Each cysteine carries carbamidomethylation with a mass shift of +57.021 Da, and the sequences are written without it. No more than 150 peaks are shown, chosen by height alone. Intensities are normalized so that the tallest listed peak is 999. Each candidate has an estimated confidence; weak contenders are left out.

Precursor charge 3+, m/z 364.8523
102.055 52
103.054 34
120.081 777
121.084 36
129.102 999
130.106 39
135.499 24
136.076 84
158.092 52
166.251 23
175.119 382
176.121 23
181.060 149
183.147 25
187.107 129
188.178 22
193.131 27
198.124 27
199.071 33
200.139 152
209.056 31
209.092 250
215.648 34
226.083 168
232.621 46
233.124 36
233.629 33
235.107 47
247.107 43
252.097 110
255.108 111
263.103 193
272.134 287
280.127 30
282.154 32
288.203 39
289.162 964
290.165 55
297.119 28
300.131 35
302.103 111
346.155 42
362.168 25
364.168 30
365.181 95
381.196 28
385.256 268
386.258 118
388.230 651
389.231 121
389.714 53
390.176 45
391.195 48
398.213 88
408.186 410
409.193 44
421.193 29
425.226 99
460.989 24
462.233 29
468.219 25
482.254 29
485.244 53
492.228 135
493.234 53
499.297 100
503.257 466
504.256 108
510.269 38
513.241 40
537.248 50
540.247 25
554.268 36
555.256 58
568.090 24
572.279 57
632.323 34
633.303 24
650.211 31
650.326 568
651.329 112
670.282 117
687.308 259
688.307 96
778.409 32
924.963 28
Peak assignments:
175.119 y1
289.162 y2
388.230 y3
503.257 y4
650.326 y5
389.714 y6^2
482.254 y8^2
158.092 y1-17
272.134 y2-17
485.244 y4-18
633.303 y5-17
226.083 b2-18
297.119 b3-18
572.279 b5-18
687.308 b6-18
102.055 a1
200.139 internal AK
235.107 internal FD-28
263.103 internal FD
362.168 internal FDV
391.195 internal KFD
462.233 internal AKFD
120.081 imm(F)
121.084 imm(F) M+1
176.121 y1 M+1
290.165 y2 M+1
389.231 y3 M+1
504.256 y4 M+1
651.329 y5 M+1
688.307 b6-18 M+1
Sequences that fit:
1. ENAKFDVNR - secure, 99%
PTMs: none | Elemental formula: C46H73N15O16 | Calculated monoisotopic mass: 1091.5360 Da | Intensity explained: 56% | Protein's organism: Liquorilactobacillus hordei | Precursor neutral mass: 1091.535 Da | Residues whose order the peaks leave open: N2-A3

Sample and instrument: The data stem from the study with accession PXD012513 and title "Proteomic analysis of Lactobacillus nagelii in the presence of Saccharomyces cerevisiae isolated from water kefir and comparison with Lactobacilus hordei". Sample conditions: organism: Liquorilactobacillus hordei; strain: TMW 1.1822; material: whole culture cells; treatment: none (single culture); time: 10 hour; medium: water kefir medium. The proteins had been digested by trypsin. Which instrument and fragmentation? Q Exactive HF and HCD.